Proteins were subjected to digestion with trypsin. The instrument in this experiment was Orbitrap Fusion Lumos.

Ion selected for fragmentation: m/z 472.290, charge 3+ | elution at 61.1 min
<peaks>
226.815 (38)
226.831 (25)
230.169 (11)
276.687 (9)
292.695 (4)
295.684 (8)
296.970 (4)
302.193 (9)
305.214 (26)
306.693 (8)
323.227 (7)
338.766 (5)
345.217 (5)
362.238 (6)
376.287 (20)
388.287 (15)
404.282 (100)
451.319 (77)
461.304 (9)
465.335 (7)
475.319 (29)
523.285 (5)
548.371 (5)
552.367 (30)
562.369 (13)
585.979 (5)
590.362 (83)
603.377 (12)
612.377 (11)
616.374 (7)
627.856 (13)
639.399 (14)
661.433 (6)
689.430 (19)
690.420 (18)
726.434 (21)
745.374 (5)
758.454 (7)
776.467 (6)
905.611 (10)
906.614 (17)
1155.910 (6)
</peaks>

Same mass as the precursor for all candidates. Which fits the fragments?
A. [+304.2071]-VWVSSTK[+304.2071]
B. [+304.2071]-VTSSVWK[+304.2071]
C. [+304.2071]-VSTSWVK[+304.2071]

[+304.2071]-VWVSSTK[+304.2071], listed as A. b and y ions that find a matching peak: 9 for A, 2 for B and 2 for C.

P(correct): 0.99
Ion assignments: y1 = 451.319; y2 = 552.367; y2(2+) = 276.687; y3 = 639.399; y4 = 726.434; b1 = 404.282; b2 = 590.362; b3 = 689.430; b4 = 776.467; b4-18 = 758.454; a1 = 376.287; a2 = 562.369; a3 = 661.433; tag ion = 305.214